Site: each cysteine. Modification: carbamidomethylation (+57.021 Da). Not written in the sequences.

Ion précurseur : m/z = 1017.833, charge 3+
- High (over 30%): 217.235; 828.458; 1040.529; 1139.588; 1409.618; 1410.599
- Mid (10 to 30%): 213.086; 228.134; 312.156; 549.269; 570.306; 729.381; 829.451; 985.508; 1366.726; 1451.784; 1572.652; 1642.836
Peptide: TRVLSGDVPDVINIYPQNMDFQEWSK
Certainty: good, 90%
Molecular formula: C136H207N35O43S
Monoisotopic mass: 3050.4808 Da
Matched intensity: 67%
Cleavages seen: 8 of 25
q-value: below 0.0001
From protein: Multiple sugar-binding protein (msmE, Q00749)
Protein positions: 81-106
Species: Streptococcus mutans
Precursor neutral mass: 3050.477 Da
Stretches of unproven order: T1-D7, P9-D10, I12-N13, P16-Q22, E23-K26
Assignments: 213.086 [internal PD]; 228.134 [internal IN]; 312.156 [internal DVP]; 549.269 [y4+]; 570.306 [b11++]; 729.381 [b7+]; 828.458 [b8+]; 1040.529 [b10+]; 1139.588 [b11+]; 1366.726 [b13+]; 1409.618 [y11+]; 1572.652 [y12+]

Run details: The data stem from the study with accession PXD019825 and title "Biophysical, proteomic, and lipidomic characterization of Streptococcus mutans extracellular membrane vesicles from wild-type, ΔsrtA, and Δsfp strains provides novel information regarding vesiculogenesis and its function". Organism: Streptococcus mutans serotype C. The sample: material: cytoplasmic membrane; medium: Terleckyj defined medium; genotype: sfp deletion. Protease for the digest: trypsin. Instrument | Q Exactive HF.